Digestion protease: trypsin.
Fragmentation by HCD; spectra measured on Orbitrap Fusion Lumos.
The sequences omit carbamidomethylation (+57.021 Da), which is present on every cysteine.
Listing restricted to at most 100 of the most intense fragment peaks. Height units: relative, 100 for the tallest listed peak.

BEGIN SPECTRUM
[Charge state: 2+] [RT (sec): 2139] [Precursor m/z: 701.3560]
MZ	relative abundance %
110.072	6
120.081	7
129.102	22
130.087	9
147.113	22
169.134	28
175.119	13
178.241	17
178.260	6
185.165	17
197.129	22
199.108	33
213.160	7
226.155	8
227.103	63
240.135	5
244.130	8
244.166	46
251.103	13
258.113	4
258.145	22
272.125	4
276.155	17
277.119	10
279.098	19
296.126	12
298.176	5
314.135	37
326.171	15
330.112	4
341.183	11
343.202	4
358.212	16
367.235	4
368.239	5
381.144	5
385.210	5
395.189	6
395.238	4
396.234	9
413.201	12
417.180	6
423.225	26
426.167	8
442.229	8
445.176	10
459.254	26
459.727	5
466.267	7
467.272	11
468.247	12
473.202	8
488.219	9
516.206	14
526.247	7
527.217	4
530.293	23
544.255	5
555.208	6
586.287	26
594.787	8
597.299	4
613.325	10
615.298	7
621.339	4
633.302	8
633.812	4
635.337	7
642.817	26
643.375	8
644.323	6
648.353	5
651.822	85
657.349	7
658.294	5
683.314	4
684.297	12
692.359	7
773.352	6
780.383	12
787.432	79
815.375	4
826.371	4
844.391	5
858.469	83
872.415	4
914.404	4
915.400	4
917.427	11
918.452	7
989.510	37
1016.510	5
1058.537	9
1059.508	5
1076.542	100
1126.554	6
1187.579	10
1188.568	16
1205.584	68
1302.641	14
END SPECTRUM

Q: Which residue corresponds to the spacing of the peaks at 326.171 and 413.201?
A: It works out to 87.030, which fits serine (S) (residue mass 87.032).

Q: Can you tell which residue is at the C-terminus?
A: K, lysine.

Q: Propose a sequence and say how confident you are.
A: VPESMASGLATNPK - 0.99

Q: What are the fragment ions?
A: y1+ (147.113); y2+ (244.166); y3+ (358.212); y4+ (459.254); y5+ (530.293); y6+ (643.375); y8+ (787.432); y9+ (858.469); y10+ (989.510); y11+ (1076.542); y12+ (1205.584); y13+ (1302.641); y13++ (651.822); b2+ (197.129); b3+ (326.171); b4+ (413.201); b9+ (872.415); y1-H2O+ (129.102); y1-NH3+ (130.087); y2-H2O+ (226.155); y3-NH3+ (341.183); y4-NH3+ (442.229); y8-H2O++ (385.210); y11-H2O+ (1058.537); y11-NH3+ (1059.508); y12-H2O+ (1187.579); y12-NH3+ (1188.568); y12-NH3++ (594.787); y13-H2O++ (642.817); b4-H2O+ (395.189); b7-H2O+ (684.297); a2+ (169.134); a3+ (298.176); internal PE-CO (199.108); internal PE (227.103); internal SGL-H2O (240.135); internal SGL (258.145); internal PES-H2O (296.126); internal PES (314.135); internal PESM (445.176)

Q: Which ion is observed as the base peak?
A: m/z 1076.542 is y11+: the last 11 residues (SMASGLATNPK), charge 1+.

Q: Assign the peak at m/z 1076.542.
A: mz=1076.542; ion=y11+; description=the last 11 residues (SMASGLATNPK), charge 1+

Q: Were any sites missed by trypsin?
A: Zero.